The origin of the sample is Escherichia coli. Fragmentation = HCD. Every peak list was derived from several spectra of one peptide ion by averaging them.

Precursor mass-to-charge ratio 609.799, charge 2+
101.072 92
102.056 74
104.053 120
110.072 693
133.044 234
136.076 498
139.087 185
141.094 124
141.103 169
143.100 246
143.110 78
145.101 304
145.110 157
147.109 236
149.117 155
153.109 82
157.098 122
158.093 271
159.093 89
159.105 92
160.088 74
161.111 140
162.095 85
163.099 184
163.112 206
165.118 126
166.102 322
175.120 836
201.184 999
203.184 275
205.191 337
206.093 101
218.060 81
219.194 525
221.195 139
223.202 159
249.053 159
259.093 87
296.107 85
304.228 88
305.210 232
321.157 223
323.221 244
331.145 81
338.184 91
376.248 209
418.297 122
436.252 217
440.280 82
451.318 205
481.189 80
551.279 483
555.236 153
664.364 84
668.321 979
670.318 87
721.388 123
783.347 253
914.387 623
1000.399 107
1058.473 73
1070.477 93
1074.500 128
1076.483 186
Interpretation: [+304.2054]-MDLGC[+57.0215]YR
Est. probability: 99%
PTMs: an iTRAQ 8-plex tag on the N-terminus and carbamidomethylation on C5 | Elemental formula: C44[13C]7H83N14[15N]O15S2 | Monoisotopic mass: 1217.5840 Da | Protein: Small ribosomal subunit protein uS13 (rpsM, P0A7S9) | Residues whose order the peaks leave open: none
Fragment assignments:
175.120 → y1
338.184 → y2
555.236 → y4
668.321 → y5
783.347 → y6
436.252 → b1
551.279 → b2
664.364 → b3
721.388 → b4
158.093 → y1-NH3
321.157 → y2-NH3
481.189 → y3-NH3
331.145 → int(LGC[+57.0215])
104.053 → imm M
133.044 → imm C(cam)
136.076 → imm Y
305.210 → tag ion